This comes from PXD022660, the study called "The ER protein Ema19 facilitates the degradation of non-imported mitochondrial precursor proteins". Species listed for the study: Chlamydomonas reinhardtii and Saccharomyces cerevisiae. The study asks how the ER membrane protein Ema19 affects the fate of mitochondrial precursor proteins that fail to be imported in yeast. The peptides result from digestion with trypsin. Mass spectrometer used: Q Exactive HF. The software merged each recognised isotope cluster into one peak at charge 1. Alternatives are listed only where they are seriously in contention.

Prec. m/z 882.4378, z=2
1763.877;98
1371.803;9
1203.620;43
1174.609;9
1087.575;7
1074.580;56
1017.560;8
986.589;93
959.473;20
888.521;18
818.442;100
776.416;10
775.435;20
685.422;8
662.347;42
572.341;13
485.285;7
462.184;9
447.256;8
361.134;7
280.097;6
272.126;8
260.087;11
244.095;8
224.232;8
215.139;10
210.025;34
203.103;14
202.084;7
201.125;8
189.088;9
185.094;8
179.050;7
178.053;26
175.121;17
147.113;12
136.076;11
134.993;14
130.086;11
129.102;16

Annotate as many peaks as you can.
y1 147.113, y4 447.256, y6 662.347, y7 775.435, y8 888.521, y9 1017.560, y10 1074.580, y11 1203.620, b2 203.103, b5 462.184, y1-H2O 129.102, y1-NH3 130.086, b2-H2O 185.094, b3-H2O 272.126, parent 1763.877, SGD internal 260.087, TSGD internal 361.134

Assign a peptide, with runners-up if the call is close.
#1 TTSGDVEGEILSQNSVK	0.99

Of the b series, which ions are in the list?
b2 and b5.

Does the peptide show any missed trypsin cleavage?
No missed cleavages.

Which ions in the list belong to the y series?
y1, y4, y6, y7, y8, y9, y10 and y11.

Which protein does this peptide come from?
tRNA pseudouridine synthase 4 (PUS4, P48567, Saccharomyces cerevisiae), residues 114 to 130.